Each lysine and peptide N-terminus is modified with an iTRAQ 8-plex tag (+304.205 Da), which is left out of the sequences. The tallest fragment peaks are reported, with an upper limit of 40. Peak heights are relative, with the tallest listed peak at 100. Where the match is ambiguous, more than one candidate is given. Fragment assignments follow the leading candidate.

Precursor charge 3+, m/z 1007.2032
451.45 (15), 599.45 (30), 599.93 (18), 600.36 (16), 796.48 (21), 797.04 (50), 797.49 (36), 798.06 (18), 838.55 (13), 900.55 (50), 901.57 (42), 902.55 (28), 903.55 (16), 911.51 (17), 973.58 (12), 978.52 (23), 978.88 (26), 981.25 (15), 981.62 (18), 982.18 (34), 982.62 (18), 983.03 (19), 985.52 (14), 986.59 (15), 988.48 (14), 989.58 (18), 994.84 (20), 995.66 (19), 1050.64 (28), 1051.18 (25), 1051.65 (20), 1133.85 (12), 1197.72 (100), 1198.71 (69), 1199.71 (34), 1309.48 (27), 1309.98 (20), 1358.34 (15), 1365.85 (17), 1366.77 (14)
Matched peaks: 451.45: y1 +K, 599.93: y8(2+), 985.52: y15(2+), 1050.64: b7, 1365.85: b10 +SN(+0.98)L, 797.04: b12(2+) +QV, 911.51: b14(2+) +TQ, 982.62: y6-H2O, 838.55: b13-H2O(2+), 1051.18: b17-H2O(2+), 1366.77: b10 M+1
Best match: LLDFGSLSN(+0.98)LQVTQPTVGMN(+0.98)FK (25%); LLDFGSLSN(+0.98)LQVTQPTVGMNFK as its M+1 isotope (10%); LLDFGSLSNLQ(+0.98)VTQPTVGMN(+0.98)FK (5%)

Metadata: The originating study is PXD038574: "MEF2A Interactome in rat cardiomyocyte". The analysed material came from Rattus norvegicus. Sample details: strain: Sprague Dawley; material: primary neonatal cardiomyocytes; treatment: anti-Flag immunoprecipitation; medium: DMEM/F12 with 10% fetal bovine serum; mixed conditions: 3 Flag-MEF2A transfected and 3 non-transfected control IPs. Proteins were digested with trypsin. MS/MS on Orbitrap Fusion, fragmentation by CID. Fragment tolerance: 0.5 m/z.